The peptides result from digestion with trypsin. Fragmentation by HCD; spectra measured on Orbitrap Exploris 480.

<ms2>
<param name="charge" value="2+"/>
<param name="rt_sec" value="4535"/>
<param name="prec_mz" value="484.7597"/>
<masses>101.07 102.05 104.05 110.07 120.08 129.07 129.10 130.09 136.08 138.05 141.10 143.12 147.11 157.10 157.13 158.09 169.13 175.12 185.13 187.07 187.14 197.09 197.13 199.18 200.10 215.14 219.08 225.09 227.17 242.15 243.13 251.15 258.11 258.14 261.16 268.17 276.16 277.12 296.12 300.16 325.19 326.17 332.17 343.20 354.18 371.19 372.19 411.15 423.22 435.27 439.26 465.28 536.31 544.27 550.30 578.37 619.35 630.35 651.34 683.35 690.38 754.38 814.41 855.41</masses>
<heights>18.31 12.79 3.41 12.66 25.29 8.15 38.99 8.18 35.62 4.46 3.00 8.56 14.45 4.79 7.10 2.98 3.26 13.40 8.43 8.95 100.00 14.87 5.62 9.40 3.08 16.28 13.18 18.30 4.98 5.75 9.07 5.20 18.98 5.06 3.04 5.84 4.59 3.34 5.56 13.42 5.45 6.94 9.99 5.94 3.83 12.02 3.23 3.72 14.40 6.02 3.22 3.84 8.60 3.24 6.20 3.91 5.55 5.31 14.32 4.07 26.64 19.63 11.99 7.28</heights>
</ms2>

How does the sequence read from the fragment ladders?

Given a precursor m/z of 484.7597 and a charge of 2+, the neutral mass equals 967.505 Da.

y ladder, starting at 19.018 for water plus a proton, read from the C-terminus:
y1 147.11: +128.09 = K
y2 276.16: +129.05 = E
y3 423.22: +147.06 = F
y4 536.31: +113.09 = L/I
y5 683.35: +147.04 = M(+15.99)
y6 754.38: +71.03 = A
End of the y ladder to MH+: 214.13 = a gap, perhaps L/I + T

Reading, N- to C-terminus: (214.13 Da)AM(+15.99)LFEK (unresolved stretches are given as masses). Leu and Ile weigh the same, so both are written L.

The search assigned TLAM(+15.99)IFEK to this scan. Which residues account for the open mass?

214.13 Da is TL, whose residues add up to 214.132.
Its calculated mass is 967.505 Da, and the precursor gives 967.505.

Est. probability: 99%
Fragment matches:
imm. E: 102.05
imm. M: 104.05
imm. F: 120.08
y1-18: 129.10
y1-17: 130.09
y1: 147.11
a2: 187.14
b2-18: 197.13
b2: 215.14
y2-18: 258.14
b3-18: 268.17
y2: 276.16
int. LAM(+15.99): 332.17
y3: 423.22
y4: 536.31
y5-64: 619.35
y5: 683.35
y6-64: 690.38
y6: 754.38
Another precursor seems to contribute: GVYTDFLR [z=2] - b2 157.10, y1 175.12, y3 435.27, y4 550.30, y5 651.34, y6 814.41